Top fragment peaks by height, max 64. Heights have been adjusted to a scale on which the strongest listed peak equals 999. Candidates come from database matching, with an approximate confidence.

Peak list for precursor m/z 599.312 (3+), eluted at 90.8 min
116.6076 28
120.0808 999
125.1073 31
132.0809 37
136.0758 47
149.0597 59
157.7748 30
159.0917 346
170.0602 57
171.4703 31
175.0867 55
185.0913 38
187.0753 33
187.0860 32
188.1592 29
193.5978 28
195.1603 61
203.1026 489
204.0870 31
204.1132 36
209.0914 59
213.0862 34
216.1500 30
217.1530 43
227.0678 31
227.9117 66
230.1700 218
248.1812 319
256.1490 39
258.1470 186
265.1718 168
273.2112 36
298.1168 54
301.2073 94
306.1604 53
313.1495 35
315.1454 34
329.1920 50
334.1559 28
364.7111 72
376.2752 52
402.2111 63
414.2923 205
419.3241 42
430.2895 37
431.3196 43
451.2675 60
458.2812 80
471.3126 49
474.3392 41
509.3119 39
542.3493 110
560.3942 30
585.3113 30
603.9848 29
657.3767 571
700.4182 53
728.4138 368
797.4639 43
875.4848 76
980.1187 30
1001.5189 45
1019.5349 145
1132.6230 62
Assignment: [TMT6plex]-ALQDAFSGLFWQPS (high)
Modified residues: a TMT 6/10/11-plex tag on the N-terminus | Formula: C82[13C]4H123N18[15N]O23 | Monoisotopic mass: 1794.9144 Da | Share of listed intensity explained: 65% | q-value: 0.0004 | Protein: CDK-activating kinase assembly factor MAT1 (MNAT1, P51948) | Neutral mass: 1794.914 Da | Order not shown by the fragments: S7-G8, F10-Q12, P13-S14
Ions assigned: 203.1026: y_2; 301.2073: b_1; 414.2923: b_2; 542.3493: b_3; 657.3767: b_4; 728.4138: b_5; 875.4848: b_6; 1019.5349: b_8; 1132.6230: b_9; 185.0913: y_2-18; 313.1495: y_3-18; 1001.5189: b_8-18; 273.2112: a_1; 700.4182: a_5; 258.1470: int(SGL); 306.1604: int(FW-28); 315.1454: int(WQ); 334.1559: int(FW); 120.0808: immonium F; 159.0917: immonium W; 230.1700: whole tag

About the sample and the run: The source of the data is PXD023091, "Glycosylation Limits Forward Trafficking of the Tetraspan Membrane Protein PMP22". Sampled organism(s): Homo sapiens. Recorded for this sample: strain: HEK293; material: cell lysate; treatment: anti-myc co-immunoprecipitation (PMP22 bait); extract: anti-myc immunoprecipitate; method: TMT 6-plex, MudPIT LC-MS/MS. The peptides result from digestion with trypsin. Peptides were fragmented with HCD.